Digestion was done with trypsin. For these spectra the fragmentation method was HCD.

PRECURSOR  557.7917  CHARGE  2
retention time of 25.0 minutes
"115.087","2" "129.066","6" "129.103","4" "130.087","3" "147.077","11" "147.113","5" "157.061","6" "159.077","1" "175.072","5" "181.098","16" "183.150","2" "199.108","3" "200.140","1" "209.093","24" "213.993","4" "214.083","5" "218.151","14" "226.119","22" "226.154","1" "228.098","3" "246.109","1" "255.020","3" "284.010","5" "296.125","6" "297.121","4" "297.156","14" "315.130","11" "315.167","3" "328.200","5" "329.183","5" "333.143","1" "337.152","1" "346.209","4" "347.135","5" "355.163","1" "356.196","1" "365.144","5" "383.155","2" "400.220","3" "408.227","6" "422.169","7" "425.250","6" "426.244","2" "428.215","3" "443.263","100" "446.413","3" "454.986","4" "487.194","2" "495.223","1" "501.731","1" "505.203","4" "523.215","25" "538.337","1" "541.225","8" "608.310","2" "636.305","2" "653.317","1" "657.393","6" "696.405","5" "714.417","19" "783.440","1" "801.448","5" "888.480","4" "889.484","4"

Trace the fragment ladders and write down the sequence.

A neutral mass of 1113.569 Da follows from the precursor at m/z 557.7917 with charge 2+.

y fragments, read from the C-terminus, starting with one water and one proton (19.018):
y1 147.113: +128.095 = K
y2 218.151: +71.038 = A
y3 346.209: +128.058 = Q
y4 443.263: +97.054 = P
y6 657.393: +214.130 = a gap that could be L/I + T
y7 714.417: +57.024 = G
y8 801.448: +87.031 = S
y9 888.480: +87.032 = S
MH+ exceeds the last y ion by 226.10, corresponding to a gap that could be E + P

So far the sequence reads <226.10>SSG<214.130>PQAK, with masses in place of the unread parts.

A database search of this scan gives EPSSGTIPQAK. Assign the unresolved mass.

The gap of 226.10 is EP, calculated 226.095.
The gap of 214.130 is TI, calculated 214.132.
Peptide mass: 1113.567 Da (calculated).

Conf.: very strong
Matched peaks:
y1-H2O+ 129.103
y1-NH3+ 130.087
internal-SS-CO 147.077
y1+ 147.113
internal-SS-H2O 157.061
internal-GT 159.077
internal-SS 175.072
a2+ 199.108
y2-H2O+ 200.140
b2-H2O+ 209.093
y2+ 218.151
internal-PQ 226.119
internal-SGT-H2O 228.098
internal-SGT 246.109
b3-H2O+ 296.125
internal-PQA 297.156
y3-H2O+ 328.200
y3-NH3+ 329.183
internal-SSGT 333.143
y3+ 346.209
b4-H2O+ 383.155
y4-H2O+ 425.250
y4+ 443.263
b6-H2O+ 541.225
y6+ 657.393
y7-H2O+ 696.405
y7+ 714.417
y8-H2O+ 783.440
y8+ 801.448
y9+ 888.480